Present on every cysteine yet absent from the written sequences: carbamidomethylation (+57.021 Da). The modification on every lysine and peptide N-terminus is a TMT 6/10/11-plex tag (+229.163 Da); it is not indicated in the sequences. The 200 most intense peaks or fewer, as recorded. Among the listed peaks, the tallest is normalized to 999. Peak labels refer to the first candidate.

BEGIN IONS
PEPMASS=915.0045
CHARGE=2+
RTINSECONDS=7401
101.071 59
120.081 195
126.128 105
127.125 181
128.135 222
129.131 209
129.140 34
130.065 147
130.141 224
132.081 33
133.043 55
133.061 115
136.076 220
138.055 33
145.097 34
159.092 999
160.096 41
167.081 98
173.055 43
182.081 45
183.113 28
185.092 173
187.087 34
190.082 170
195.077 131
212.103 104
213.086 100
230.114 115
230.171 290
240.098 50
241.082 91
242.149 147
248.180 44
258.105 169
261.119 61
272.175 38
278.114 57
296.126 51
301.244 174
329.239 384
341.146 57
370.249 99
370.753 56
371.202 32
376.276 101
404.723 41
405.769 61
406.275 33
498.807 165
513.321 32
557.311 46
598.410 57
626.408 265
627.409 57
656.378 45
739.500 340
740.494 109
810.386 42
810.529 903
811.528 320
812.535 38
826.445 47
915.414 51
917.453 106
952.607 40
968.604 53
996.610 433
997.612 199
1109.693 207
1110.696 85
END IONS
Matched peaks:
| m/z | ion |
|---|---|
| 133.061 | y1 +N |
| 190.082 | y2 +G |
| 261.119 | y3 +A |
| 329.239 | b1 +V |
| 513.321 | b3 +PS |
| 626.408 | b4 +I |
| 810.529 | b6 +LA |
| 996.610 | b7 +W |
| 1109.693 | b8 +I |
| 173.055 | y2-17 |
| 301.244 | a1 |
| 598.410 | a4 |
| 167.081 | PS-18 internal |
| 185.092 | PS internal |
| 212.103 | TAG-18 internal |
| 230.114 | TAG internal |
| 242.149 | IQ internal |
| 101.071 | imm Q |
| 159.092 | imm W |
| 230.171 | cleaved tag |
| 126.128 | tag reporter |
| 127.125 | tag reporter |
| 128.135 | tag reporter |
| 129.131 | tag reporter |
| 129.140 | tag reporter |
| 130.141 | tag reporter |
| 160.096 | imm W isotope |
| 627.409 | b4 isotope |
| 811.528 | b6 isotope |
| 812.535 | b6 2nd isotope |
| 997.612 | b7 isotope |
| 1110.696 | b8 isotope |
Top hit: VPSILAWIQETTAGN
Certainty: 99%
Also possible: none in contention
Precursor error: +0.6 ppm
Explained intensity: 68%
Backbone bonds with an ion: 9 of 14
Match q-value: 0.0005
Observed mass: 1827.994 Da

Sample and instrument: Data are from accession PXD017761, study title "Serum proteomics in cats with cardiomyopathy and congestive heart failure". Organism: Felis catus. Proteins were digested with trypsin. Instrument of acquisition: Q Exactive.